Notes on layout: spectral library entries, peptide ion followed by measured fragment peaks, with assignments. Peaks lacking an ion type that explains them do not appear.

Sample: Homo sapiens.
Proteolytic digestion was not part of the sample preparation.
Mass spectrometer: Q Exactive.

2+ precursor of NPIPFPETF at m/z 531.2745
166.09 100 y1
183.15 10 int(PI-CO)
195.08 7 b2-NH3
199.11 8 int(PE-CO)
211.14 7 int(PI)
212.10 18 b2
217.13 16 int(PF-CO)
227.10 34 int(PE)
245.13 27 int(PF)
249.12 14 y2-H2O
267.13 54 y2
307.18 9 b3-H2O
308.16 42 b3-NH3
310.14 19 int(PET-H2O)
325.19 78 b3
328.15 22 int(PET)
374.17 4 int(FPE)
378.17 5 y3-H2O
405.21 5 b4-NH3
422.24 8 b4
471.22 43 int(PFPE)
475.22 69 y4-H2O
493.23 17 y4
541.31 5 a5
552.28 6 b5-NH3
569.31 52 b5
572.27 8 int(PFPET)
719.34 13 y6-H2O
795.40 21 b7
878.44 4 b8-H2O
896.45 4 b8
ID confidence: very high, 99%

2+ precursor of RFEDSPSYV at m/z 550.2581
136.08 86 imm(Y)
167.08 4 int(SP-H2O)
185.09 2 int(SP)
281.15 17 y2
401.18 1 b7-H2O++
433.22 2 b3
465.24 2 y4
531.22 2 b4-NH3
548.25 29 b4
607.28 2 a5
617.27 9 b5-H2O
635.28 41 b5
732.33 1 b6
791.37 28 a7
801.35 100 b7-H2O
819.37 91 b7
954.43 40 a8
964.42 2 b8-H2O
965.41 1 b8-NH3
982.42 34 b8
ID confidence: very high, 99%